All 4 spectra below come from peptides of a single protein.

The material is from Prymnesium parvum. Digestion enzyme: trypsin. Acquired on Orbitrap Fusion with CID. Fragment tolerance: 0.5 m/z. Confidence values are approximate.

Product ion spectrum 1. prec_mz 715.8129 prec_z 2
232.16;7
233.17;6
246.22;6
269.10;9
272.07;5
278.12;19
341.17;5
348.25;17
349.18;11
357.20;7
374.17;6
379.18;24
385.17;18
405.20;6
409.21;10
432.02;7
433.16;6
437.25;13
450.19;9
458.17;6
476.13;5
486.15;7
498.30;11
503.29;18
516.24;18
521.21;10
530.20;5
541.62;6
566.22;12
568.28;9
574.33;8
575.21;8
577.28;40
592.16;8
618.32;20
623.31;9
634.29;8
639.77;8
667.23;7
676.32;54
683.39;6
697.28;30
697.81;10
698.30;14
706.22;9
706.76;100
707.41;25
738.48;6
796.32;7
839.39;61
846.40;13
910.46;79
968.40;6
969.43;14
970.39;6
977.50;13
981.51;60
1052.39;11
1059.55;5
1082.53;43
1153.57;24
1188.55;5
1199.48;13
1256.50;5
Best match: YNATAAYC(cam)HFGR
ID confidence: 0.99
Assigned peaks: y2 232.16 | b2 278.12 | b3 349.18 | y3 379.18 | b4 450.19 | y4-H2O 498.30 | b5-H2O 503.29 | y4 516.24 | b5 521.21 | y10-H2O(2+) 568.28 | b6-H2O 574.33 | y10(2+) 577.28 | b6 592.16 | y11(2+) 634.29 | y5 676.32 | p-H2O(2+) 706.76 | b7-NH3 738.48 | y6 839.39 | y7 910.46 | y8 981.51 | b9 1052.39 | y9 1082.53 | y10 1153.57 | b10 1199.48 | b11 1256.50

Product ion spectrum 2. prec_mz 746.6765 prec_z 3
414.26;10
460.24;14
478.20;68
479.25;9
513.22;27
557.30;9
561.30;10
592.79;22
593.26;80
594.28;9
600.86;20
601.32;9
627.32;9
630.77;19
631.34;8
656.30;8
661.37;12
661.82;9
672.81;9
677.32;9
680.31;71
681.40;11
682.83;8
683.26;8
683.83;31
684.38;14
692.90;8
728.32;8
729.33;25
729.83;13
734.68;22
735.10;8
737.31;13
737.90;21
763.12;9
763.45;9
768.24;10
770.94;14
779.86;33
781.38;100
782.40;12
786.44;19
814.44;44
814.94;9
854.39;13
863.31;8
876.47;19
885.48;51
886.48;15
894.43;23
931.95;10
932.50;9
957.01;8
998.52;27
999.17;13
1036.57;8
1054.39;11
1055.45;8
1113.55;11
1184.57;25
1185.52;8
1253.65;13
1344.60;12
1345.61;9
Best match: VADQVSDAVLDAC(cam)LTSDPM(ox)SK
ID confidence: 0.99
Assigned peaks: b4 414.26 | y4-H2O 460.24 | y4 478.20 | y4+i 479.25 | b5 513.22 | b11(2+) 557.30 | b12(2+) 592.79 | y5 593.26 | y5+i 594.28 | b13(2+) 672.81 | y12(2+) 677.32 | y6 680.31 | y6+i 681.40 | b14(2+) 729.33 | b15-H2O(2+) 770.94 | b15(2+) 779.86 | y7 781.38 | y7+i 782.40 | b8 786.44 | b16-H2O(2+) 814.44 | y16(2+) 863.31 | b9 885.48 | b9+i 886.48 | y8 894.43 | b10 998.52 | y9 1054.39 | y9+i 1055.45 | b11 1113.55 | b12 1184.57 | b12+i 1185.52 | b13 1344.60 | b13+i 1345.61

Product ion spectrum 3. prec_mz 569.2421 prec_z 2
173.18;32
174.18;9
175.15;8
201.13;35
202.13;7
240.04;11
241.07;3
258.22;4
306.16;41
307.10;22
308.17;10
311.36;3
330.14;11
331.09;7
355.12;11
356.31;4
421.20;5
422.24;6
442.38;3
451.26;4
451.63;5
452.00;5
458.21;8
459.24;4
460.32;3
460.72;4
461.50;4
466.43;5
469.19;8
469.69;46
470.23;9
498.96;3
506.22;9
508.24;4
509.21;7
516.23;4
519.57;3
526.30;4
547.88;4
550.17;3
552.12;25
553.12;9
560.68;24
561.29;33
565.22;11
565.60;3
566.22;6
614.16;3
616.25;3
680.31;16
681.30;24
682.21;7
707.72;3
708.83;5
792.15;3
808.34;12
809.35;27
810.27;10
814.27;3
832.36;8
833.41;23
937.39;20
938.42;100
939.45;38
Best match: TVEQDGSDMR
ID confidence: 0.99
Assigned peaks: a2 173.18 | y1 175.15 | b2 201.13 | y2 306.16 | b3 330.14 | y3 421.20 | b4 458.21 | y8(2+) 469.19 | y4 508.24 | y5 565.22 | y6 680.31 | y7 808.34 | b8-H2O 814.27 | b8 832.36 | y8 937.39

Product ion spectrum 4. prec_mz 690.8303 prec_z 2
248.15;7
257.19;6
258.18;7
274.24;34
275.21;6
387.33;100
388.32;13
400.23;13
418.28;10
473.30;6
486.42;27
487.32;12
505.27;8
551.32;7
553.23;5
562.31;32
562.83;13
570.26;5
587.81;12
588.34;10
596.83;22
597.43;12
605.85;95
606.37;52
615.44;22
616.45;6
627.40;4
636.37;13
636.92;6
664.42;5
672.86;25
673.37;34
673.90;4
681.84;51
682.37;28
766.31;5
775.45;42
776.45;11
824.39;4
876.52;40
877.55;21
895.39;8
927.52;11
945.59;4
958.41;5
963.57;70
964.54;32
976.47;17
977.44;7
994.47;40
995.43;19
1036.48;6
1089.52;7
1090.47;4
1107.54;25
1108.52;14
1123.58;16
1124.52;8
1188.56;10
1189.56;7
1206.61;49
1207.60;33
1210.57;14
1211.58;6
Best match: GLSC(cam)STC(cam)EVLVR
ID confidence: 0.99
Assigned peaks: y2-NH3 257.19 | b3 258.18 | y2 274.24 | y3 387.33 | b4-H2O 400.23 | b4 418.28 | y8-H2O(2+) 473.30 | y4 486.42 | b5 505.27 | y9(2+) 562.31 | b6-H2O 588.34 | y10-H2O(2+) 596.83 | y5-H2O 597.43 | y10(2+) 605.85 | y5 615.44 | y5+i 616.45 | p-H2O(2+) 681.84 | b7 766.31 | y6 775.45 | y6+i 776.45 | y7 876.52 | y7+i 877.55 | b8 895.39 | y8-H2O 945.59 | y8 963.57 | y8+i 964.54 | b9-H2O 976.47 | b9 994.47 | b9+i 995.43 | b10-H2O 1089.52 | b10-H2O+i 1090.47 | b10 1107.54 | b10+i 1108.52 | y9 1123.58 | y9+i 1124.52 | b11-H2O 1188.56 | b11-H2O+i 1189.56 | b11 1206.61 | b11+i 1207.60 | y10 1210.57 | y10+i 1211.58

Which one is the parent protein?
methionine adenosyltransferase (AB1Y20_005107, A0AB34J5M7).

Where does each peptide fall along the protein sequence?
VADQVSDAVLDACLTSDPMSK (30-50), GLSCSTCEVLVR (103-114), TVEQDGSDMR (224-233), YNATAAYCHFGR (415-426).

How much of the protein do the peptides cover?
In residues: 55 of 473, or 12%.